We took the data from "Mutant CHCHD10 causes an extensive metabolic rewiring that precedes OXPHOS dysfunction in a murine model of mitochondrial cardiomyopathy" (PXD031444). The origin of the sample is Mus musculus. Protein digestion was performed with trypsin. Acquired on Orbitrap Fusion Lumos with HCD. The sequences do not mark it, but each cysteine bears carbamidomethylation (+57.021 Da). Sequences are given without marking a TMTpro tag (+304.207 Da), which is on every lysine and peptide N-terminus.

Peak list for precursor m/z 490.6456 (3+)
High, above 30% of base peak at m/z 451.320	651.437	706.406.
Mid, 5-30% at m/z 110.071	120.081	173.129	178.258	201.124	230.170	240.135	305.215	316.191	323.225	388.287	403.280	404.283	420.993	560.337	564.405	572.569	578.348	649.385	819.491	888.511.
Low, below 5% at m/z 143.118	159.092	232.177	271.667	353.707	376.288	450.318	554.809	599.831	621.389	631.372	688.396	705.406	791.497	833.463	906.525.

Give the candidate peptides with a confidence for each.
#1 VSSAGLSLK: confident

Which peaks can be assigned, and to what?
{"451.320": "y1", "706.406": "b5", "651.437": "y3", "564.405": "y2", "173.129": "int LS-28", "578.348": "b3", "649.385": "b4", "404.283": "b1", "560.337": "b3-18", "888.511": "b7-18", "305.215": "cleaved tag", "819.491": "b6", "201.124": "int LS", "791.497": "a6", "688.396": "b5-18", "631.372": "b4-18", "621.389": "a4", "376.288": "a1", "906.525": "b7"}

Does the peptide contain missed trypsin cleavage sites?
None were missed.

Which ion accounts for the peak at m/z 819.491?
Assignment for m/z 819.491: b6, i.e. the first 6 residues (VSSAGL), charge 1+.